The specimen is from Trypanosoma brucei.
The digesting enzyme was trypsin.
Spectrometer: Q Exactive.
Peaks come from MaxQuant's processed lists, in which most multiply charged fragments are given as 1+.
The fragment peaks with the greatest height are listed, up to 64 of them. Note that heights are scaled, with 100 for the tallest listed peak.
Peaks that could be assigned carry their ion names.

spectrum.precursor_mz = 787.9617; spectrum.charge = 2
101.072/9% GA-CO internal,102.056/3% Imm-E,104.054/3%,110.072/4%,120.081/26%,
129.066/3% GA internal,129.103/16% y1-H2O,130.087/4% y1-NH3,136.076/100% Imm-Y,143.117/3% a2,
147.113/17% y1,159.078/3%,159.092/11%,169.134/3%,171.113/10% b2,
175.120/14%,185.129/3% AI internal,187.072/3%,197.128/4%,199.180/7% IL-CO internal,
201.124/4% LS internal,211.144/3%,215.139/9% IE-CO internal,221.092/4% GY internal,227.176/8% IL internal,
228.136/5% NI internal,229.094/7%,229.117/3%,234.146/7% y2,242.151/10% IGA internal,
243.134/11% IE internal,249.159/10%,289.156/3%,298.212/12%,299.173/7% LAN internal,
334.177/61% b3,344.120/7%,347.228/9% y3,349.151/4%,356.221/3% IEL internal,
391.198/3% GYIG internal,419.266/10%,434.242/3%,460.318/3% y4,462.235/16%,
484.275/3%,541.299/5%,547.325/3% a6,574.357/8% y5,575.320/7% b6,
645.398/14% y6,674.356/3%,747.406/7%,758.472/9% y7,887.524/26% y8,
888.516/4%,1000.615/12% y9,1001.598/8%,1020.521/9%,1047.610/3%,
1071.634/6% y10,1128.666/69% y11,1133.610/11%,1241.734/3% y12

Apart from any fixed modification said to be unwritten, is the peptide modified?
No, none.

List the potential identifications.
IGYIGAIELANILSK 0.99

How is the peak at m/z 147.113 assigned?
What appears at m/z 147.113 is y1, namely the last residue (K), charge 1+.

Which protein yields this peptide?
Leucine-rich repeat protein (LRRP) (Tb11.46.0011, Q386W3), residues 242 to 256.

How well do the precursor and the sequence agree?
The calculated m/z equals 787.9612; accordingly, the error equals +0.6 ppm.